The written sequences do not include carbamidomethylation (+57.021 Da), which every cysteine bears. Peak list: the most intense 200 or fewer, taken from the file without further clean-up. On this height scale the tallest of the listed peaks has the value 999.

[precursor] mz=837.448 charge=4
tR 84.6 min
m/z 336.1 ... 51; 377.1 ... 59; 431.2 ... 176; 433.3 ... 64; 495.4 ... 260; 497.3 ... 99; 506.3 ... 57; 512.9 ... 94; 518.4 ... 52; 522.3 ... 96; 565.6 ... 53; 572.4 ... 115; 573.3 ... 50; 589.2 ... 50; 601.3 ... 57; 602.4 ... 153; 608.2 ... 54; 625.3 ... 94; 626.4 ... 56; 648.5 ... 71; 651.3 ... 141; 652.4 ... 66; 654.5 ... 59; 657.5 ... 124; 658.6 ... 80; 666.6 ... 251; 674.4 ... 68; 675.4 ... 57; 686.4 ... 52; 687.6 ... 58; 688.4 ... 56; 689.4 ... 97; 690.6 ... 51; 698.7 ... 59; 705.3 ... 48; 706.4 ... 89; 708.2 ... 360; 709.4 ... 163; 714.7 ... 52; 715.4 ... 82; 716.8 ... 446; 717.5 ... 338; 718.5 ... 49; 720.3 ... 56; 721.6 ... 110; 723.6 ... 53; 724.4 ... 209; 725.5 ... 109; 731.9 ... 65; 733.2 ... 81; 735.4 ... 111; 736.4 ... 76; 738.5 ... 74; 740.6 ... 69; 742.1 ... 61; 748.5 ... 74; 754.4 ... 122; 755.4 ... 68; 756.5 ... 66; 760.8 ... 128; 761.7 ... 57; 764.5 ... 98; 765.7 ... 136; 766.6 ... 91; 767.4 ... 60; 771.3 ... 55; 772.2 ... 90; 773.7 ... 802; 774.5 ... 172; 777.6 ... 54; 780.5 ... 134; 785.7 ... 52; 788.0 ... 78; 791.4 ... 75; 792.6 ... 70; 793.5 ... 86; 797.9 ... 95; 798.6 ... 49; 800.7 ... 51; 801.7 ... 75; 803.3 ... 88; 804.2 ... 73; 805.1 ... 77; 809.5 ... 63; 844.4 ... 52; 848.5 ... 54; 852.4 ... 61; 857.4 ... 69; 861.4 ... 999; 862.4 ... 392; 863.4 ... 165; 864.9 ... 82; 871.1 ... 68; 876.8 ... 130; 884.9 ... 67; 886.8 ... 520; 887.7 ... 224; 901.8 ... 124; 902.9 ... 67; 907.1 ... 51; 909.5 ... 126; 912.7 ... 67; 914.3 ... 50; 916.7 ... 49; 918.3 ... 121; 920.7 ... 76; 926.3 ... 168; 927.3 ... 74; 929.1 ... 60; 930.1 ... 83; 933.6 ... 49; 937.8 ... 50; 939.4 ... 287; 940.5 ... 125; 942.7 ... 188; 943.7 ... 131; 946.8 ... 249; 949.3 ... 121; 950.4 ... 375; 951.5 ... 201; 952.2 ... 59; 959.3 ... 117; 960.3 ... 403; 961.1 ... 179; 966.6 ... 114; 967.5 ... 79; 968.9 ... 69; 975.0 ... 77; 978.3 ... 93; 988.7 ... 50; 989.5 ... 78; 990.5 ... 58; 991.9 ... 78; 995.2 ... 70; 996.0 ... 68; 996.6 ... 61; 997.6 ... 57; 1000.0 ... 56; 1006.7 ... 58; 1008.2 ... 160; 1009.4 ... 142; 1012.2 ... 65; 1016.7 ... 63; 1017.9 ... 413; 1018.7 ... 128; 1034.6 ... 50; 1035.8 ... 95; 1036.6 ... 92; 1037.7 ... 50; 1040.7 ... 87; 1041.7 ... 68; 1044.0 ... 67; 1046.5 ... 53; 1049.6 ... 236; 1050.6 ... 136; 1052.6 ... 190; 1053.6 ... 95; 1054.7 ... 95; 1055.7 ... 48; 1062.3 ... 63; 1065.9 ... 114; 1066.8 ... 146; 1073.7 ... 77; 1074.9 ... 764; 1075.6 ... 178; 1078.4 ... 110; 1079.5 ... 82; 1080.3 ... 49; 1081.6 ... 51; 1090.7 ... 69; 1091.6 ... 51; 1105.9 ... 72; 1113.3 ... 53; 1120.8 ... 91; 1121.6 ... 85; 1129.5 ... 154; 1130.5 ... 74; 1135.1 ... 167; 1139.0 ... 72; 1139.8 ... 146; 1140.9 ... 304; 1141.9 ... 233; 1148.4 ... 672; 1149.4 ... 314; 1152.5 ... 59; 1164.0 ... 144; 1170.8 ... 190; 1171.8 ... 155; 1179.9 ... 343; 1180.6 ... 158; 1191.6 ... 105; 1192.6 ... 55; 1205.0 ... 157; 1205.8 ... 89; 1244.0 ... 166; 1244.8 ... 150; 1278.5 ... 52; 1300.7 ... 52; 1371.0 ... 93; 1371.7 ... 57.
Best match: SNKELYGFLFNDFLLLTQITKPLGSSGTDK [confident]
Modifications: none | Elemental formula: C154H240N36O47 | Bond coverage: 13 of 29 | Precursor neutral mass: 3345.763 Da | Residues whose order the peaks leave open: S1-L5, G7-F8, L16-I19, P22-L23, G24-K30
Annotated peaks: 431.2 is y9 2+ or a4 | 572.4 is b5 | 573.3 is b5 13C | 651.3 is y7 | 652.4 is y7 13C | 716.8 is y20 3+ or y14 2+ | 735.4 is b6 | 773.7 is y15 2+ | 861.4 is y9 | 862.4 is y9 13C | 886.8 is y17 2+ | 901.8 is b15 2+ | 939.4 is b8 | 940.5 is b8 13C | 960.3 is y18 2+ | 989.5 is y10 | 990.5 is y10 13C | 1017.9 is y19 2+ | 1052.6 is b9 | 1053.6 is b9 13C | 1074.9 is y20 2+ | 1090.7 is y11 | 1091.6 is y11 13C | 1148.4 is y21 2+ | 1179.9 is b20 2+ | 1205.0 is y22 2+ | 1244.0 is b21 2+

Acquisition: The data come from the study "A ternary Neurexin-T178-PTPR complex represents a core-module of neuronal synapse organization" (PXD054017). Species listed for the study: Mus musculus and Rattus norvegicus. Recorded for this sample: material: brain membrane fraction; treatment: affinity purification with anti-NRX1-3; method: Orbitrap Elite, CID top10. Protease for the digest: trypsin. Fragmentation: CID. Low-resolution MS/MS; allow 0.5 m/z on fragment masses.